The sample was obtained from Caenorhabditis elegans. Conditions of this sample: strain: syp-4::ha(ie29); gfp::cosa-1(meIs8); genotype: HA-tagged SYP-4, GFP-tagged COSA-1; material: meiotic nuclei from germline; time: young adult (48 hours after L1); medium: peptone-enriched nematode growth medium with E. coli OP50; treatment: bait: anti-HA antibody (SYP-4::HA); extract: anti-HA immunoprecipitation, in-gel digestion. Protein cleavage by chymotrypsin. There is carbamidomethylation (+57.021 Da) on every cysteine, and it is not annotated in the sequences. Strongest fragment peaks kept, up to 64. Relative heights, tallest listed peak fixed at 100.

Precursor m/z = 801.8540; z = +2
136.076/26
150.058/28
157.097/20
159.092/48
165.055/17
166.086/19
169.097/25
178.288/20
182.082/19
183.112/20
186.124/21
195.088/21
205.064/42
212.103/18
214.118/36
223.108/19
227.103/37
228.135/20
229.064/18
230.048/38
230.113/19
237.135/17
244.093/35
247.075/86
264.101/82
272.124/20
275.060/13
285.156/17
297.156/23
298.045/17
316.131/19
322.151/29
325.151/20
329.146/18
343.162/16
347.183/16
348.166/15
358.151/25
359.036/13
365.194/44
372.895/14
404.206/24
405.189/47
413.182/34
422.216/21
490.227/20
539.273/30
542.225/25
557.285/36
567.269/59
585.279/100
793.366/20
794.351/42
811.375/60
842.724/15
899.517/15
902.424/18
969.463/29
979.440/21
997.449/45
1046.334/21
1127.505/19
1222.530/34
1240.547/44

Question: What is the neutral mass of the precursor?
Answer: 1601.693 Da, i.e. (m/z − 1.00728) × 2.

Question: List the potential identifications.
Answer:
  QVHGYPEWEGGVNM (0.99)

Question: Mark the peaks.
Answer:
136.076	immonium Y
150.058	y1+
157.097	int. GV
159.092	immonium W
186.124	int. VN-CO
195.088	int. HG
214.118	int. VN
227.103	int. PE
228.135	b2+
237.135	int. VH
244.093	int. EGG
247.075	y2-NH3+
264.101	y2+
316.131	int. EW
343.162	int. EGGV
347.183	b3-H2O+
348.166	b3-NH3+
358.151	int. HGY
365.194	b3+
404.206	b4-H2O+
405.189	b4-NH3+
413.182	int. PEW
422.216	b4+
490.227	b8-H2O++
542.225	int. PEWE
557.285	a5+
567.269	b5-H2O+
585.279	b5+
793.366	b7-H2O+
794.351	b7-NH3+
811.375	b7+
969.463	a8+
979.440	b8-H2O+
997.449	b8+
1222.530	b11-H2O+
1240.547	b11+